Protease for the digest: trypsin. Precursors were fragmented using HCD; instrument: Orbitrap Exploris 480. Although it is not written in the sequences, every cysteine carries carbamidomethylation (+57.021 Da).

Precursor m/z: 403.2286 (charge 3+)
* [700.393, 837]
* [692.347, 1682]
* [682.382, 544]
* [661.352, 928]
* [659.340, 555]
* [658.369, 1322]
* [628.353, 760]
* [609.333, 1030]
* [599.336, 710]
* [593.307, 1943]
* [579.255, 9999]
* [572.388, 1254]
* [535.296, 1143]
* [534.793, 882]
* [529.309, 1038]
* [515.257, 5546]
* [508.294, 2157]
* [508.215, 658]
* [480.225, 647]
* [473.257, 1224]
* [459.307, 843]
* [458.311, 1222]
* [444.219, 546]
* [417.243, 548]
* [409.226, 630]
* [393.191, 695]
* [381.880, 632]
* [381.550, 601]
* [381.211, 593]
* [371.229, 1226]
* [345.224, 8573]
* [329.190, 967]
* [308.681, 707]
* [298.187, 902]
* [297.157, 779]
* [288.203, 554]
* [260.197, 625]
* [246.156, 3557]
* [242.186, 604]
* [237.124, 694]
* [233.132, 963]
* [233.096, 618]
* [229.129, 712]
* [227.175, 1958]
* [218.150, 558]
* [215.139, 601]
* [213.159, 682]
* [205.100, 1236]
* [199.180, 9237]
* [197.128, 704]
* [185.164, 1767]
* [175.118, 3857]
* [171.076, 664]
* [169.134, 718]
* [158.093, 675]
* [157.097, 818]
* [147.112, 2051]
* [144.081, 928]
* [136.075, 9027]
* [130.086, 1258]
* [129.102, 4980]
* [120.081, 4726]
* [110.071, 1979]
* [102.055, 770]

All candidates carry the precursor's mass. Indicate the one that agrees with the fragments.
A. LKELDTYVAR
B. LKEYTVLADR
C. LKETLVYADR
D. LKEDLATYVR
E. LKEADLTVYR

A, namely LKELDTYVAR. Matched ions (b and y): 9 for A, 3 for B, 3 for C, 5 for D and 3 for E.

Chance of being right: 98%
Peak labels: 102.055 imm E; 136.075 imm Y; 158.093 y1-NH3; 175.118 y1; 229.129 y2-NH3; 242.186 b2; 246.156 y2; 345.224 y3; 371.229 b3; 473.257 b8-NH3^2; 508.294 y4; 599.336 b5; 609.333 y5; 682.382 b6-H2O; 700.393 b6